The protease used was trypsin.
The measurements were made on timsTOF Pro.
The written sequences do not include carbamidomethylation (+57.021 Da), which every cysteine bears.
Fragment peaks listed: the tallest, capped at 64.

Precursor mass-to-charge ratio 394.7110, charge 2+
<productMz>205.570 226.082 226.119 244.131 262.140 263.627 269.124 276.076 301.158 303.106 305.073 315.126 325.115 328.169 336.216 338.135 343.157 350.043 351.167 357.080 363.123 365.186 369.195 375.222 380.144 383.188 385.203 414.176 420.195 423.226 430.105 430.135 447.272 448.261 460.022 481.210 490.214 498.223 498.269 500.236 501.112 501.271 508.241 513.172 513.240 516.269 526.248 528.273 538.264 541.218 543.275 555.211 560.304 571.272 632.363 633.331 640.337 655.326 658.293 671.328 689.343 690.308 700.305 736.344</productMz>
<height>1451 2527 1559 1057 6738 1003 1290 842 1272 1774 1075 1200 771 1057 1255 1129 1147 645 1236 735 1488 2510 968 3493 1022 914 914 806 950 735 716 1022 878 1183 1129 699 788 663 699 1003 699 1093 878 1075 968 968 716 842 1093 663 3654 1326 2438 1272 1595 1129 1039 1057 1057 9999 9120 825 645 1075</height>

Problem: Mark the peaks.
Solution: y2-H2O (244.131); y2 (262.140); internal ENA (315.126); b3 (343.157); y3 (375.222); y5-NH3 (543.275); y5 (560.304); y6-H2O (671.328); y6 (689.343)

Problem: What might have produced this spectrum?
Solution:
#1 VENALDK [very likely, 95%]

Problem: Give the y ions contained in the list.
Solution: y2, y3, y5 and y6.

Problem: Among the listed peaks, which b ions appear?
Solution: b3.

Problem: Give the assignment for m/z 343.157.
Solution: m/z 343.157 represents b3, namely the first 3 residues (VEN), charge 1+.